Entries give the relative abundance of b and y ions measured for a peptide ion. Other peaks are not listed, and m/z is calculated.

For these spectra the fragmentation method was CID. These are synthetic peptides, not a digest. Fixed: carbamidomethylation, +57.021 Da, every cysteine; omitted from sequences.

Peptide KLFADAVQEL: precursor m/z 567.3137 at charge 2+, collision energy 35
242.186 : 26 [b_2]
261.145 : 139 [y_2]
288.163 : 1 [b_5 2+]
373.216 : 31 [b_7 2+]
389.203 : 296 [y_3]
389.255 : 296 [b_3]
437.245 : 90 [b_8 2+]
460.292 : 114 [b_4]
488.271 : 219 [y_4]
501.766 : 999 [b_9 2+]
559.309 : 121 [y_5]
575.319 : 109 [b_5]
646.356 : 135 [b_6]
674.336 : 57 [y_6]
745.373 : 661 [y_7]
745.424 : 661 [b_7]
873.483 : 639 [b_8]
892.441 : 34 [y_8]
1002.525 : 239 [b_9]
1005.525 : 4 [y_9]

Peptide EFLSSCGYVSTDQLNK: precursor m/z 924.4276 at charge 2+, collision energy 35
261.156 : 7 [y_2]
277.118 : 13 [b_2]
374.240 : 32 [y_3]
390.202 : 15 [b_3]
477.234 : 17 [b_4]
502.298 : 46 [y_4]
534.272 : 2 [y_9 2+]
564.266 : 14 [b_5]
617.325 : 99 [y_5]
642.798 : 13 [y_11 2+]
686.314 : 31 [y_12 2+]
718.373 : 165 [y_6]
724.297 : 22 [b_6]
729.830 : 68 [y_13 2+]
781.319 : 11 [b_7]
786.372 : 169 [y_14 2+]
805.405 : 999 [y_7]
859.906 : 13 [y_15 2+]
904.473 : 359 [y_8]
944.382 : 48 [b_8]
1043.450 : 261 [b_9]
1067.537 : 108 [y_9]
1124.558 : 301 [y_10]
1130.482 : 54 [b_10]
1231.530 : 21 [b_11]
1284.589 : 207 [y_11]
1346.557 : 48 [b_12]
1371.621 : 184 [y_12]
1458.653 : 238 [y_13]
1474.615 : 30 [b_13]
1571.737 : 17 [y_14]
1587.700 : 57 [b_14]
1701.742 : 44 [b_15]

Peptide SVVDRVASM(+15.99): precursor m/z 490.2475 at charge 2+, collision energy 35
166.053 : 143 [y_1]
187.108 : 300 [b_2]
253.085 : 640 [y_2]
279.156 : 2 [b_5 2+]
286.176 : 80 [b_3]
290.150 : 1 [y_5 2+]
324.122 : 160 [y_3]
397.197 : 600 [y_7 2+]
401.203 : 25 [b_4]
407.725 : 13 [b_8 2+]
423.191 : 74 [y_4]
446.731 : 19 [y_8 2+]
557.304 : 82 [b_5]
579.292 : 52 [y_5]
656.373 : 261 [b_6]
694.319 : 319 [y_6]
727.410 : 934 [b_7]
793.387 : 999 [y_7]
814.442 : 219 [b_8]
892.456 : 1 [y_8]

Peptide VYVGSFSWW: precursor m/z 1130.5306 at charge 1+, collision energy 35
362.207 : 22 [b_3]
391.176 : 71 [y_2]
419.229 : 16 [b_4]
478.208 : 46 [y_3]
506.261 : 27 [b_5]
625.277 : 177 [y_4]
653.329 : 254 [b_6]
712.309 : 88 [y_5]
740.361 : 144 [b_7]
769.330 : 250 [y_6]
868.399 : 710 [y_7]
926.441 : 999 [b_8]
1031.462 : 52 [y_8]

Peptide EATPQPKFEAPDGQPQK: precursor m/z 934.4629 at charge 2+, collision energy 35
275.171 : 7 [y_2]
302.135 : 6 [b_3]
372.224 : 529 [y_3]
399.187 : 15 [b_4]
485.235 : 28 [y_9 2+]
500.283 : 35 [y_4]
527.246 : 71 [b_5]
550.275 : 20 [b_10 2+]
557.304 : 513 [y_5]
622.817 : 42 [y_11 2+]
624.299 : 47 [b_6]
656.314 : 17 [b_12 2+]
671.344 : 327 [y_12 2+]
672.331 : 95 [y_6]
735.373 : 21 [y_13 2+]
752.394 : 89 [b_7]
769.384 : 409 [y_7]
783.899 : 999 [y_14 2+]
797.381 : 36 [b_15 2+]
834.423 : 393 [y_15 2+]
840.421 : 360 [y_8]
861.410 : 73 [b_16 2+]
869.942 : 245 [y_16 2+]
899.462 : 238 [b_8]
969.464 : 152 [y_9]
1028.505 : 150 [b_9]
1099.542 : 224 [b_10]
1116.532 : 266 [y_10]
1196.595 : 102 [b_11]
1244.627 : 49 [y_11]
1311.622 : 613 [b_12]
1341.680 : 665 [y_12]
1368.643 : 20 [b_13]
1469.738 : 34 [y_13]
1496.702 : 459 [b_14]
1566.791 : 96 [y_14]
1593.754 : 23 [b_15]
1667.839 : 16 [y_15]
1721.813 : 48 [b_16]